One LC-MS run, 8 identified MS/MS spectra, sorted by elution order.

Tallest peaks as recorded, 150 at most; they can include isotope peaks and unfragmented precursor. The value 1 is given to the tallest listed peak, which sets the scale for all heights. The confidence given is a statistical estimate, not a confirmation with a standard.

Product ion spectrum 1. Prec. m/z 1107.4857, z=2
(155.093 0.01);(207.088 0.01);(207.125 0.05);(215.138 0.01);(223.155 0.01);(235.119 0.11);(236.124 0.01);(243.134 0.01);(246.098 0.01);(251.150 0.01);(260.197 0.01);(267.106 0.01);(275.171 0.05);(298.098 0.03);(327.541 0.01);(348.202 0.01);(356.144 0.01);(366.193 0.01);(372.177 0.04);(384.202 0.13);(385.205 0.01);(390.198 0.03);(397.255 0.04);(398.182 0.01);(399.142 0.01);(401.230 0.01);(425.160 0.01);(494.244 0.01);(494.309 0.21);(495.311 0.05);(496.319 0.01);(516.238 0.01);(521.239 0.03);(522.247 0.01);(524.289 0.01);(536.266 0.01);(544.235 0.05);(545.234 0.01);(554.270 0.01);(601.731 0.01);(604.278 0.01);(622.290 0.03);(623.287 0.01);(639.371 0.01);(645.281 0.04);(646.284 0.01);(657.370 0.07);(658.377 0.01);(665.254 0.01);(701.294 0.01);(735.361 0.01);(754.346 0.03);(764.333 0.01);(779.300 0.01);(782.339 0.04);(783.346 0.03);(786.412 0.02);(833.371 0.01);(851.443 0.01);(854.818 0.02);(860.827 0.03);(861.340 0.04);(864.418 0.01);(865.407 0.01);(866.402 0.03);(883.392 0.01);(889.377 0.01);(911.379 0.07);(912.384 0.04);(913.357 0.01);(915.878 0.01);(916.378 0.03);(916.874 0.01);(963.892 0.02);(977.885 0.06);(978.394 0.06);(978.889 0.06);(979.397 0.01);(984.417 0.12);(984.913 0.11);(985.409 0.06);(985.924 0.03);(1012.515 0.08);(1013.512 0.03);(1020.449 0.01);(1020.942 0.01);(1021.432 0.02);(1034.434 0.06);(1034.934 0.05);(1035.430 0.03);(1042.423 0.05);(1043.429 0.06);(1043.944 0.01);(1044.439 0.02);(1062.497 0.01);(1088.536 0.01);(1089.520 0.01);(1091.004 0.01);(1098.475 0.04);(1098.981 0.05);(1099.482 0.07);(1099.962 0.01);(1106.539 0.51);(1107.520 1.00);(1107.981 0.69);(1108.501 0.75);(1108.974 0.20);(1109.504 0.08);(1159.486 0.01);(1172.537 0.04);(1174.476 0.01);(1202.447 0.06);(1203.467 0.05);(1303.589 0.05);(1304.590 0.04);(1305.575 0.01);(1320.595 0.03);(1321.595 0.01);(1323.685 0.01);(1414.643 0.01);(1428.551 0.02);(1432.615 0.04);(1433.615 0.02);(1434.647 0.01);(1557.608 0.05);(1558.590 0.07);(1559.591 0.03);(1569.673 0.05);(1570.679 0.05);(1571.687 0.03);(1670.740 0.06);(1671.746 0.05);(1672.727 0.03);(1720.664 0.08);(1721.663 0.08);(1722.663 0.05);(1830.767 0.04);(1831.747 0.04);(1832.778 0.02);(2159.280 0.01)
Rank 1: FVHC(+57.02)THEMC(+57.02)PEEYPHLK (secure)
Matched intensity: 42%
Marked peaks: 260.20 is y2, 397.26 is y3, 494.31 is y4, 657.37 is y5, 786.41 is y6, 1012.52 is y8, 1172.54 is y9, 1303.59 is y10, 1432.62 is y11, 1569.67 is y12, 1670.74 is y13, 1830.77 is y14, 915.88 is y14++, 984.42 is y15++, 384.20 is b3, 544.24 is b4, 645.28 is b5, 782.34 is b6, 911.38 is b7, 1042.42 is b8, 1202.45 is b9, 601.73 is b9++, 1428.55 is b11, 1557.61 is b12, 779.30 is b12++, 1720.66 is b13, 860.83 is b13++, 977.89 is b15++, 1034.43 is b16++, 366.19 is b3-H2O, 764.33 is b6-H2O, 516.24 is a4, 754.35 is a6, 883.39 is a7, 1098.48 is parent-H2O++, 207.13 is int(PH-CO), 223.16 is int(HL-CO), 235.12 is int(PH), 251.15 is int(HL), 298.10 is int(HC(+57.02)), 348.20 is int(PHL), 356.14 is int(PEE), 398.18 is int(YPH), 399.14 is int(HC(+57.02)T), 236.12 is int(PH) iso1, 385.21 is b3 iso1, 495.31 is y4 iso1, 496.32 is y4 iso2, 545.23 is b4 iso1, 646.28 is b5 iso1, 658.38 is y5 iso1, 783.35 is b6 iso1, 912.38 is b7 iso1, 978.39 is b15++ iso1, 978.89 is b15++ iso2, 979.40 is b15++ iso3, 984.91 is y15++ iso1, 985.41 is y15++ iso2, 1013.51 is y8 iso1, 1034.93 is b16++ iso1, 1035.43 is b16++ iso2, 1043.43 is b8 iso1, 1044.44 is b8 iso2, 1098.98 is parent-H2O++ iso1, 1099.48 is parent-H2O++ iso2, 1304.59 is y10 iso1, 1433.62 is y11 iso1, 1570.68 is y12 iso1, 1571.69 is y12 iso2, 1671.75 is y13 iso1, 1721.66 is b13 iso1, 1722.66 is b13 iso2

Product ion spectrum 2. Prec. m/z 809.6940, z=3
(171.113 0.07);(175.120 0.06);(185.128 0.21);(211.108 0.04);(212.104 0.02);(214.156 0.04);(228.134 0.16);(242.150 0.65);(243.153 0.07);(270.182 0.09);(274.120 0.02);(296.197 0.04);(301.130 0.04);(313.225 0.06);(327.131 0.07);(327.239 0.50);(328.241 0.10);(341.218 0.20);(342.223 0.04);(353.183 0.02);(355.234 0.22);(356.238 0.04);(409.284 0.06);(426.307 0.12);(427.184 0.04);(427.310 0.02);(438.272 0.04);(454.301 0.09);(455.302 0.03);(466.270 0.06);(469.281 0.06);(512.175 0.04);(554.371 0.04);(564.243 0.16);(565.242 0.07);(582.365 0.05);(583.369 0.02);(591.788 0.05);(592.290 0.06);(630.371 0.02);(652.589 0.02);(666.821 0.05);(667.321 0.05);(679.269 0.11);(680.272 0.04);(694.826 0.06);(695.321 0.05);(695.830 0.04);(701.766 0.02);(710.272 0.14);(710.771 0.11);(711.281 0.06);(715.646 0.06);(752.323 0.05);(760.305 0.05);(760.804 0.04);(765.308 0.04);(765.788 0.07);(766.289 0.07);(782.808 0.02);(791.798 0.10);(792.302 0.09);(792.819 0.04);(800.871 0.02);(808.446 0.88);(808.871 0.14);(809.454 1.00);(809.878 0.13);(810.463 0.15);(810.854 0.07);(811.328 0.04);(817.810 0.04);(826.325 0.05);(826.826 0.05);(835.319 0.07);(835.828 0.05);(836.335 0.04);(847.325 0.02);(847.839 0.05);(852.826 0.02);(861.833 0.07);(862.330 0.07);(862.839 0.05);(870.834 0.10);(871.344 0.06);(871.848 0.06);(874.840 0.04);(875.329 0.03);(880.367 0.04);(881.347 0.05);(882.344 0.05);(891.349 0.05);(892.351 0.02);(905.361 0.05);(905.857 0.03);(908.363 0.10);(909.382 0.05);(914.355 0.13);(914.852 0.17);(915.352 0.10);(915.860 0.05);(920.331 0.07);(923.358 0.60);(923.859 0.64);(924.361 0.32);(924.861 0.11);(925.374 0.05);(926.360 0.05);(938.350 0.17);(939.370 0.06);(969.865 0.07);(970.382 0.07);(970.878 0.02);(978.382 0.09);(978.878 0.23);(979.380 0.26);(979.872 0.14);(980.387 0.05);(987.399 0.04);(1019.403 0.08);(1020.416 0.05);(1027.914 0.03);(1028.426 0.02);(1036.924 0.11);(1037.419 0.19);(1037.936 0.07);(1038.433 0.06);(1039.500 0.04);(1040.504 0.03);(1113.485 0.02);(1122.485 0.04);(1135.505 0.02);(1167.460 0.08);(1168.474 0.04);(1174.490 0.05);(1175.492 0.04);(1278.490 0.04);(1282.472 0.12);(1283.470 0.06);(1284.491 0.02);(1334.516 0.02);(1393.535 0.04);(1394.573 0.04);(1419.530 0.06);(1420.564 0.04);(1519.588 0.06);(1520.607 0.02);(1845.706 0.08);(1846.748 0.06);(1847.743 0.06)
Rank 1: LAGIVQPNDGQC(+57.02)HVGSDN(+0.98)HYSAS (secure)
Matched intensity: 51%
Marked peaks: 427.18 is y4, 564.24 is y5, 679.27 is y6, 938.35 is y9, 1037.42 is y10, 1174.49 is y11, 1334.52 is y12, 1519.59 is y14, 760.31 is y14++, 817.81 is y15++, 874.84 is y16++, 1845.71 is y17, 923.36 is y17++, 987.40 is y18++, 1036.92 is y19++, 185.13 is b2, 242.15 is b3, 355.23 is b4, 454.30 is b5, 582.37 is b6, 920.33 is y9-H2O, 1019.40 is y10-H2O, 914.36 is y17-H2O++, 914.85 is y17-NH3++, 978.38 is y18-H2O++, 978.88 is y18-NH3++, 1027.91 is y19-H2O++, 214.16 is a3, 327.24 is a4, 426.31 is a5, 554.37 is a6, 171.11 is int(GI), 212.10 is int(PN), 228.13 is int(VQ), 270.18 is int(GIV), 301.13 is int(HY), 327.13 is int(PND), 341.22 is int(IVQ), 438.27 is int(IVQP), 243.15 is b3 iso1, 328.24 is a4 iso1, 342.22 is int(IVQ) iso1, 356.24 is b4 iso1, 427.31 is a5 iso1, 455.30 is b5 iso1, 565.24 is y5 iso1, 583.37 is b6 iso1, 680.27 is y6 iso1, 760.80 is y14++ iso1, 915.35 is y17-NH3++ iso1, 915.86 is y17-NH3++ iso2, 923.86 is y17++ iso1, 924.36 is y17++ iso2, 924.86 is y17++ iso3, 979.38 is y18-NH3++ iso1, 1175.49 is y11 iso1

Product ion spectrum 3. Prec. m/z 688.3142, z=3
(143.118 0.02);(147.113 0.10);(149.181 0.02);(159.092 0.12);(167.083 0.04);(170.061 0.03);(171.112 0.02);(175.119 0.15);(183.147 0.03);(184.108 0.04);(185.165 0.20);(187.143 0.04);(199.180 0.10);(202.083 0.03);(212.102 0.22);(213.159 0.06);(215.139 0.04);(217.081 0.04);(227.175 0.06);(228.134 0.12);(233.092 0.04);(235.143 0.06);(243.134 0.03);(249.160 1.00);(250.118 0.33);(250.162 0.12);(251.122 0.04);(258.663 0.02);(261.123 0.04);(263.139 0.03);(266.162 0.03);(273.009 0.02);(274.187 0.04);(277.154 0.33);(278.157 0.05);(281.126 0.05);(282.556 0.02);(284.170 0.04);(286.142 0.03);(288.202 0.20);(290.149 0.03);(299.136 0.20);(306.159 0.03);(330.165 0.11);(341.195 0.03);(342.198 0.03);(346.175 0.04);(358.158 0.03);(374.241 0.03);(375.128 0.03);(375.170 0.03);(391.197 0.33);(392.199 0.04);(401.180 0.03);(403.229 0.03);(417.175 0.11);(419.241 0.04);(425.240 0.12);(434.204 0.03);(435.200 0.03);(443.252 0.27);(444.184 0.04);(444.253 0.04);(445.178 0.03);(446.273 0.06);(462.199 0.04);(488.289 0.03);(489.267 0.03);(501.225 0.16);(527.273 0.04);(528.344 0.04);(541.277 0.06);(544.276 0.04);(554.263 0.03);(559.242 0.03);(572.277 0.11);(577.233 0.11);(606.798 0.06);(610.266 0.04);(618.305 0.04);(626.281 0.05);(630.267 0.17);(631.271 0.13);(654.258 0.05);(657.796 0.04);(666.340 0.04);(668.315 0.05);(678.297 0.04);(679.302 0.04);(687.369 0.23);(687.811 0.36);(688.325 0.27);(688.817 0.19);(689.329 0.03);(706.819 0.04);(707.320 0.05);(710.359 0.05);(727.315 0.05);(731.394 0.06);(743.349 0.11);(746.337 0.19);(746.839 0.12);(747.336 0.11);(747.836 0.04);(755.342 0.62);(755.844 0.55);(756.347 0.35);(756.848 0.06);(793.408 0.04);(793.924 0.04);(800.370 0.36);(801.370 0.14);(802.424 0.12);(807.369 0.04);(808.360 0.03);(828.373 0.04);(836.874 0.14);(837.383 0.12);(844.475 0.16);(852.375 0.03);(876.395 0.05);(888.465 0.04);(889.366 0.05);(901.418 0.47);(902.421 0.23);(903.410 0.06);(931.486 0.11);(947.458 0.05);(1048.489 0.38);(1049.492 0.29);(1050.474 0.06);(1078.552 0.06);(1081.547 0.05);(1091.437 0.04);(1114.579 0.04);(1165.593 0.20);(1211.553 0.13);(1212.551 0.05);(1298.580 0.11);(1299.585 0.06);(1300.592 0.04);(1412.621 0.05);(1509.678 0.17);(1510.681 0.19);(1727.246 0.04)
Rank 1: YLNYPNSYFTGLEC(+57.02)GHK (secure)
Matched intensity: 57%
Marked peaks: 147.11 is y1, 284.17 is y2, 341.20 is y3, 501.23 is y4, 630.27 is y5, 743.35 is y6, 800.37 is y7, 901.42 is y8, 1048.49 is y9, 1211.55 is y10, 1298.58 is y11, 1412.62 is y12, 706.82 is y12++, 1509.68 is y13, 755.34 is y13++, 836.87 is y14++, 277.15 is b2, 391.20 is b3, 554.26 is b4, 266.16 is y2-H2O, 746.34 is y13-H2O++, 249.16 is a2, 143.12 is int(GL-CO), 171.11 is int(GL), 184.11 is int(PN-CO), 202.08 is int(NS), 212.10 is int(PN), 215.14 is int(LE-CO), 228.13 is int(LN), 243.13 is int(LE), 261.12 is int(YP), 281.13 is int(PNS-H2O), 299.14 is int(PNS), 462.20 is int(YPNS), 250.16 is a2 iso1, 278.16 is b2 iso1, 392.20 is b3 iso1, 631.27 is y5 iso1, 707.32 is y12++ iso1, 746.84 is y13-H2O++ iso1, 747.34 is y13-H2O++ iso2, 747.84 is y13-H2O++ iso3, 755.84 is y13++ iso1, 756.35 is y13++ iso2, 756.85 is y13++ iso3, 801.37 is y7 iso1, 837.38 is y14++ iso1, 902.42 is y8 iso1, 1049.49 is y9 iso1, 1212.55 is y10 iso1, 1299.59 is y11 iso1, 1300.59 is y11 iso2, 1510.68 is y13 iso1

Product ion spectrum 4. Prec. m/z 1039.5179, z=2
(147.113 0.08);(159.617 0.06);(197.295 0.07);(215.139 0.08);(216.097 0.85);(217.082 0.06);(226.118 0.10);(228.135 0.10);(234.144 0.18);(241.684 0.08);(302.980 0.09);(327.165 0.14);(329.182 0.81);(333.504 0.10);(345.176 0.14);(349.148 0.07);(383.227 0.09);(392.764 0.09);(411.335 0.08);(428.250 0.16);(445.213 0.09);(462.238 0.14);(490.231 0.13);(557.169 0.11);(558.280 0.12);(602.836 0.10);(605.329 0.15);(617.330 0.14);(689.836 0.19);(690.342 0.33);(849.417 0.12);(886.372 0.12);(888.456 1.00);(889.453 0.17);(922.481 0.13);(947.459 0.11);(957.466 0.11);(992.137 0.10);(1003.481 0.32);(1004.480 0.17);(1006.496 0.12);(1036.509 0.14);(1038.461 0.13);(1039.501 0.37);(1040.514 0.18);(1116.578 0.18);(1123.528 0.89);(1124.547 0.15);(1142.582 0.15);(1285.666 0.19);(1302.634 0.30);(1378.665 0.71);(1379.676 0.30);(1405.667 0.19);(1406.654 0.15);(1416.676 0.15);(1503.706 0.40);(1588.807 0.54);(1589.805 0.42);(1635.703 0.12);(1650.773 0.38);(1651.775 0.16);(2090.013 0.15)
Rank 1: TNIVFSNGELDPWSGGGVTK (secure)
Matched intensity: 40%
Marked peaks: 147.11 is y1, 605.33 is y7, 888.46 is y9, 1003.48 is y10, 1116.58 is y11, 1302.63 is y13, 1416.68 is y14, 1503.71 is y15, 1650.77 is y16, 216.10 is b2, 329.18 is b3, 428.25 is b4, 228.14 is int(NI), 349.15 is int(FSN), 889.45 is y9 iso1, 1004.48 is y10 iso1, 1651.78 is y16 iso1

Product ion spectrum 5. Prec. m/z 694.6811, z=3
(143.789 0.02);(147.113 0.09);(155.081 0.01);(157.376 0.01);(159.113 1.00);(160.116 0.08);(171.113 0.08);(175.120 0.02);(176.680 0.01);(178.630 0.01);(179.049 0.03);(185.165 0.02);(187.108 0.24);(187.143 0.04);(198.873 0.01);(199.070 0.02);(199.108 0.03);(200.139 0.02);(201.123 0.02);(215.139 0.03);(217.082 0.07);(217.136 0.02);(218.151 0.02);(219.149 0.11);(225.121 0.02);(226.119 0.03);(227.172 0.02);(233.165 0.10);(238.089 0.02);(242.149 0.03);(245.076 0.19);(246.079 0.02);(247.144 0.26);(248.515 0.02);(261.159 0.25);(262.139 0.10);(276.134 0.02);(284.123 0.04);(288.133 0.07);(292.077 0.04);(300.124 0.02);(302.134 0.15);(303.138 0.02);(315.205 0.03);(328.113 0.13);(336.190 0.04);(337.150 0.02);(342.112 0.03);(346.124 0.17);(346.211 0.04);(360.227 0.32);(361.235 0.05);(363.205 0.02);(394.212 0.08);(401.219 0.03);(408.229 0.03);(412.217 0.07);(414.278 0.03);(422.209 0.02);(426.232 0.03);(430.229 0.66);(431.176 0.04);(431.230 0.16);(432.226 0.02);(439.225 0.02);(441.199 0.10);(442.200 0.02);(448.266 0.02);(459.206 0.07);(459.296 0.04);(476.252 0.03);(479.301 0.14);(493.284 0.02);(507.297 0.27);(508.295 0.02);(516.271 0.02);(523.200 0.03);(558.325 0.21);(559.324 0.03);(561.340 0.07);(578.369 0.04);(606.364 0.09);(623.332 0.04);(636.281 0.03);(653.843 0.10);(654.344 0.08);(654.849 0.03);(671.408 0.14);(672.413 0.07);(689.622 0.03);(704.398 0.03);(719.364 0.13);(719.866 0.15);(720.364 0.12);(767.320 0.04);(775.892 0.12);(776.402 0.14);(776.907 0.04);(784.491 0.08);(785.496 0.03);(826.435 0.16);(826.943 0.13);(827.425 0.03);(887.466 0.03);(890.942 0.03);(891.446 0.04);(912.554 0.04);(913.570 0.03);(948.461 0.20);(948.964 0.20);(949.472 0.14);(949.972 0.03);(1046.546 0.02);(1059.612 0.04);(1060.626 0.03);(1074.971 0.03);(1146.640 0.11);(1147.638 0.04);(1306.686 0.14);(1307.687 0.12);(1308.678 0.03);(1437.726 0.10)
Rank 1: SVDETLMC(+57.02)SFQILKPADK (secure)
Matched intensity: 63%
Marked peaks: 147.11 is y1, 262.14 is y2, 430.23 is y4, 558.33 is y5, 671.41 is y6, 784.49 is y7, 912.55 is y8, 1059.61 is y9, 1146.64 is y10, 1306.69 is y11, 653.84 is y11++, 1437.73 is y12, 719.36 is y12++, 826.44 is y14++, 890.94 is y15++, 948.46 is y16++, 187.11 is b2, 302.13 is b3, 431.18 is b4, 412.22 is y4-H2O, 448.27 is y8-NH3++, 284.12 is b3-H2O, 159.11 is a2, 187.14 is int(TL-CO), 215.14 is int(TL), 217.08 is int(DE-CO), 242.15 is int(QI), 245.08 is int(DE), 276.13 is int(FQ), 292.08 is int(MC(+57.02)), 328.11 is int(DET-H2O), 346.12 is int(DET), 459.21 is int(DETL), 476.25 is int(SFQI), 160.12 is a2 iso1, 246.08 is int(DE) iso1, 303.14 is b3 iso1, 431.23 is y4 iso1, 559.32 is y5 iso1, 654.34 is y11++ iso1, 654.85 is y11++ iso2, 672.41 is y6 iso1, 719.87 is y12++ iso1, 720.36 is y12++ iso2, 785.50 is y7 iso1, 826.94 is y14++ iso1, 891.45 is y15++ iso1, 948.96 is y16++ iso1, 949.47 is y16++ iso2, 949.97 is y16++ iso3, 1147.64 is y10 iso1, 1307.69 is y11 iso1

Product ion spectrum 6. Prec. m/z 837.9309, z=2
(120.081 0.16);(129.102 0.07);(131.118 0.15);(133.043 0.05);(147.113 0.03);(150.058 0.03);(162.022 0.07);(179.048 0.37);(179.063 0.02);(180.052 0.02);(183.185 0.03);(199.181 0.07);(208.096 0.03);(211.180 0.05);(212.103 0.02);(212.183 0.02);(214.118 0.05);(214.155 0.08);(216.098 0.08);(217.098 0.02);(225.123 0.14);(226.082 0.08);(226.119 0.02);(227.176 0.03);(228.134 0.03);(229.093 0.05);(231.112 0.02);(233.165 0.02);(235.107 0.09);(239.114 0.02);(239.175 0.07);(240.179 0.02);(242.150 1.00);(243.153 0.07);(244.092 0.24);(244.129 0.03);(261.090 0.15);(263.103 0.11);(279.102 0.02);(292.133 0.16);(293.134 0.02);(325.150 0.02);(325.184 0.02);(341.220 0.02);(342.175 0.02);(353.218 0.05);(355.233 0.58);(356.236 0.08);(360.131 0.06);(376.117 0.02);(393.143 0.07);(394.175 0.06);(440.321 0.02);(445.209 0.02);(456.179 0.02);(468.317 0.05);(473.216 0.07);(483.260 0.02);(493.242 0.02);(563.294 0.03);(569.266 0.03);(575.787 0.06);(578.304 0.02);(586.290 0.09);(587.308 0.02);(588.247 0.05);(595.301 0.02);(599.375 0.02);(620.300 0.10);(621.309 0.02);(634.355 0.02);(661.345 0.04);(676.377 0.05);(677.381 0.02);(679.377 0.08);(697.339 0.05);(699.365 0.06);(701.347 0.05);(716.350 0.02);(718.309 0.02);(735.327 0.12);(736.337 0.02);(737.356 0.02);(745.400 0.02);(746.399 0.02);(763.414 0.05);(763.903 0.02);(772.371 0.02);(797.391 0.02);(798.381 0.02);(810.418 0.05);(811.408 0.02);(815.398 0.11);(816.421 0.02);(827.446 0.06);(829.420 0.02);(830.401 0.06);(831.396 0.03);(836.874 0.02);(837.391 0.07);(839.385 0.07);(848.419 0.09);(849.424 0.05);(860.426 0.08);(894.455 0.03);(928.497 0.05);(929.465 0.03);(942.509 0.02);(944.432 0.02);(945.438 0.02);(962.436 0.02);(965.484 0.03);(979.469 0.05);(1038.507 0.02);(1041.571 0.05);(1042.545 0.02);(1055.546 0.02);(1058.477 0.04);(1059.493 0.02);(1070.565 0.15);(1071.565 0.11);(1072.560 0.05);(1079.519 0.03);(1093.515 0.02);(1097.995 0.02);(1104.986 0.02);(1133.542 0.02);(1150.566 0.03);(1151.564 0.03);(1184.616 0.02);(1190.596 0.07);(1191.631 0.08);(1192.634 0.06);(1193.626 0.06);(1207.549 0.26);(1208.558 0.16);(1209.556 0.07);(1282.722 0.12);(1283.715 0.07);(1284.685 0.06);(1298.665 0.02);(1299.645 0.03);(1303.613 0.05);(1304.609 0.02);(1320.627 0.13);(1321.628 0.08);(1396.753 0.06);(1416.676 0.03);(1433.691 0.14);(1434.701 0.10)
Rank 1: IQLINNMLDKVNEM (secure)
Matched intensity: 55%
Marked peaks: 150.06 is y1, 279.10 is y2, 393.14 is y3, 620.30 is y5, 735.33 is y6, 848.42 is y7, 979.47 is y8, 1093.52 is y9, 1207.55 is y10, 1320.63 is y11, 1433.69 is y12, 242.15 is b2, 355.23 is b3, 468.32 is b4, 827.45 is b7, 1055.55 is b9, 1282.72 is b11, 1396.75 is b12, 763.41 is b13++, 261.09 is y2-H2O, 376.12 is y3-NH3, 718.31 is y6-NH3, 830.40 is y7-H2O, 962.44 is y8-NH3, 1303.61 is y11-NH3, 1416.68 is y12-NH3, 772.37 is y13-H2O++, 225.12 is b2-NH3, 679.38 is b6-NH3, 810.42 is b7-NH3, 1038.51 is b9-NH3, 214.16 is a2, 440.32 is a4, 829.42 is parent-NH3++, 199.18 is int(LI-CO), 214.12 is int(VN), 216.10 is int(NE-CO), 226.08 is int(NE-H2O), 227.18 is int(LI), 228.13 is int(IN), 229.09 is int(NN), 244.09 is int(NE), 244.13 is int(DK), 341.22 is int(LIN), 342.18 is int(INN), 360.13 is int(NNM), 473.22 is int(INNM), 243.15 is b2 iso1, 356.24 is b3 iso1, 736.34 is y6 iso1, 849.42 is y7 iso1, 1208.56 is y10 iso1, 1209.56 is y10 iso2, 1283.72 is b11 iso1, 1304.61 is y11-NH3 iso1, 1321.63 is y11 iso1, 1434.70 is y12 iso1

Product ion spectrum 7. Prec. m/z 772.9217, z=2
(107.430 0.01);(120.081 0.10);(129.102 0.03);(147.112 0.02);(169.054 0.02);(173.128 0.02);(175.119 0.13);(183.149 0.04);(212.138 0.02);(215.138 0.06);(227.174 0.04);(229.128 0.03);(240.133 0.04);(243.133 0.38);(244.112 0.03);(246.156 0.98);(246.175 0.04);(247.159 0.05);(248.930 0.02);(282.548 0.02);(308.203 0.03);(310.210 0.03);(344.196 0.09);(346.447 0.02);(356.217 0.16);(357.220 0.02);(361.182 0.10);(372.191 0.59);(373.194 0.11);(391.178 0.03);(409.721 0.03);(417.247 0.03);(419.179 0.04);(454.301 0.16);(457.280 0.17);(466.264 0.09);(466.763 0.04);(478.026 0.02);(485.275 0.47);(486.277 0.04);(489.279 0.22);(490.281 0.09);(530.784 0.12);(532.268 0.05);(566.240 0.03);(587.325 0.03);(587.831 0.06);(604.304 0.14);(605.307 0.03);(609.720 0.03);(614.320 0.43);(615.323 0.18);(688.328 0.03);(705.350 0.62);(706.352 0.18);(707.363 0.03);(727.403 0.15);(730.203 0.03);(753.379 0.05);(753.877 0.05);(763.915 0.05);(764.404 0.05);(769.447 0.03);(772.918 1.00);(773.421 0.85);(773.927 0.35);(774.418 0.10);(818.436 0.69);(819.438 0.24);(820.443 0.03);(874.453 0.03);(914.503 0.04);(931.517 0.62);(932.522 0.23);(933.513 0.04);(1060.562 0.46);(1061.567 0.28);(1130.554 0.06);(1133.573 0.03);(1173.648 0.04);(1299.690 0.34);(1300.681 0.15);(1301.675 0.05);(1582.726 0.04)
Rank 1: (-17.03)-QFLLELLTDKDAR (secure)
Matched intensity: 88%
Marked peaks: 175.12 is y1, 246.16 is y2, 361.18 is y3, 489.28 is y4, 604.30 is y5, 705.35 is y6, 818.44 is y7, 409.72 is y7++, 931.52 is y8, 466.26 is y8++, 1060.56 is y9, 530.78 is y9++, 1173.65 is y10, 587.33 is y10++, 372.19 is b3, 485.28 is b4, 614.32 is b5, 727.40 is b6, 1299.69 is b11, 229.13 is y2-NH3, 688.33 is y6-NH3, 344.20 is a3, 457.28 is a4, 763.92 is parent-H2O++, 764.40 is parent-NH3++, 772.92 is parent++, 215.14 is int(LT), 227.17 is int(LL), 243.13 is int(LE), 356.22 is int(LLE), 120.08 is imm F, 247.16 is y2 iso1, 357.22 is int(LLE) iso1, 373.19 is b3 iso1, 466.76 is y8++ iso1, 486.28 is b4 iso1, 490.28 is y4 iso1, 605.31 is y5 iso1, 615.32 is b5 iso1, 706.35 is y6 iso1, 773.42 is parent++ iso1, 773.93 is parent++ iso2, 819.44 is y7 iso1, 820.44 is y7 iso2, 932.52 is y8 iso1, 1061.57 is y9 iso1

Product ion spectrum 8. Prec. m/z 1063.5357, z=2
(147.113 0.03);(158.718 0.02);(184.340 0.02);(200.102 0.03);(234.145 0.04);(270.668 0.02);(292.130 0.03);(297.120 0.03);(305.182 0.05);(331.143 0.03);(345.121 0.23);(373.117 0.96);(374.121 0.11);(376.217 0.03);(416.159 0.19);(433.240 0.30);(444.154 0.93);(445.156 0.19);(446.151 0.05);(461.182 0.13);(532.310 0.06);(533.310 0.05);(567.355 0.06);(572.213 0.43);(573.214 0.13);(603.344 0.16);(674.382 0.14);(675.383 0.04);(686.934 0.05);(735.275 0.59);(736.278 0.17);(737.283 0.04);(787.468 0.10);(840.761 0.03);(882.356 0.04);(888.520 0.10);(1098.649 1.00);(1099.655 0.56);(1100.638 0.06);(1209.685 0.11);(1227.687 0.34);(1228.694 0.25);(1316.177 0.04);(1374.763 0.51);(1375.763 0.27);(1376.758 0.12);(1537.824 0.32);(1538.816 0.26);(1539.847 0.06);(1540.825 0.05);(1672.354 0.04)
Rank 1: (+43.01)-SQMAQYFEPLTLAAVGAASK (secure)
Matched intensity: 90%
Marked peaks: 147.11 is y1, 234.15 is y2, 305.18 is y3, 376.22 is y4, 433.24 is y5, 532.31 is y6, 603.34 is y7, 674.38 is y8, 787.47 is y9, 888.52 is y10, 1098.65 is y12, 1227.69 is y13, 1374.76 is y14, 1537.82 is y15, 461.18 is b4, 1209.69 is y13-H2O, 373.12 is b3-NH3, 444.15 is b4-NH3, 572.21 is b5-NH3, 735.28 is b6-NH3, 882.36 is b7-NH3, 200.10 is int(AQ), 292.13 is int(QY), 331.14 is int(QMA), 374.12 is b3-NH3 iso1, 445.16 is b4-NH3 iso1, 573.21 is b5-NH3 iso1, 675.38 is y8 iso1, 736.28 is b6-NH3 iso1, 737.28 is b6-NH3 iso2, 1099.66 is y12 iso1, 1228.69 is y13 iso1, 1375.76 is y14 iso1, 1376.76 is y14 iso2, 1538.82 is y15 iso1

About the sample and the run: This sample is of Homo sapiens origin. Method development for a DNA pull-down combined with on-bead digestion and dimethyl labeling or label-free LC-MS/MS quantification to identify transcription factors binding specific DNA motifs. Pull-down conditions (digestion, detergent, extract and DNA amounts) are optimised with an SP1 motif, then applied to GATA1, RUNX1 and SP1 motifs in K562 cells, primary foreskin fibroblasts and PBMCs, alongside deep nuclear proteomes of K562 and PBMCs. Experimental condition: material: peripheral blood mononuclear cell nuclear extract; treatment: none (nuclear proteome); extract: nuclear extract, FASP digest; method: label-free, SAX fractionation; fraction: SAX pH 6. Acquired with HCD fragmentation.